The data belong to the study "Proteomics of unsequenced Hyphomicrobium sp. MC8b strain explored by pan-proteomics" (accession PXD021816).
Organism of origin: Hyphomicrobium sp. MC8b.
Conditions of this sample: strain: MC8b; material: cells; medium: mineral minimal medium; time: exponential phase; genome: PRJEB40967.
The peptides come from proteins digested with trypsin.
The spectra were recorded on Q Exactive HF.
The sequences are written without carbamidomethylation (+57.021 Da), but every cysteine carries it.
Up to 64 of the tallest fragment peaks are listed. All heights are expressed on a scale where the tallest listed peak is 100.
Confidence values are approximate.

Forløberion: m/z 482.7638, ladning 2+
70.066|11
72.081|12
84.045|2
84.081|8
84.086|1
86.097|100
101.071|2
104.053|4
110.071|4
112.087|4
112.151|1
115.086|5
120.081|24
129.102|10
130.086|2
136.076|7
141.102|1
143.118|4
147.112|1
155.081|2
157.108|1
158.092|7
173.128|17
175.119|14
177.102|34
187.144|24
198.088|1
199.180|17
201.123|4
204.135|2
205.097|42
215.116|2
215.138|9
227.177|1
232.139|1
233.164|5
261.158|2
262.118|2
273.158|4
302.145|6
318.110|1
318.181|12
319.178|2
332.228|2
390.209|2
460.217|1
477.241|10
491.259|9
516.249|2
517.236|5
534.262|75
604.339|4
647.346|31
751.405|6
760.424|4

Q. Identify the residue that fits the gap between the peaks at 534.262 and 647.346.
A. The match is leucine or isoleucine (L/I): gap 113.084, residue mass 113.084.

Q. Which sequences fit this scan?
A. GFLLGGTSGR
Estimated confidence: 99%

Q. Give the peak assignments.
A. {"L/I immonium": 86.097, "y6": 534.262, "b2": 205.097, "a2": 177.102, "y7": 647.346, "F immonium": 120.081, "int LL-CO": 199.180, "y1": 175.119, "b3": 318.181, "y5": 477.241, "y1-NH3": 158.092, "y3-NH3": 302.145, "int FL-CO": 233.164, "y6-NH3": 517.236, "R-NH3 immonium": 112.087, "y8": 760.424, "y2-NH3": 215.116, "y6-H2O": 516.249, "int FL": 261.158, "y1-H2O": 157.108, "y2": 232.139, "y5-NH3": 460.217, "int LL": 227.177}

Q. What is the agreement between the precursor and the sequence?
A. Expected m/z 482.7642; deviation -0.8 ppm.

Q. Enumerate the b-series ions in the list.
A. b2 and b3.

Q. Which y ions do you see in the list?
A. y1, y2, y5, y6, y7 and y8.

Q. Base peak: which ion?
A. The ion at m/z 86.097 is L/I immonium, corresponding to the immonium ion of leucine or isoleucine.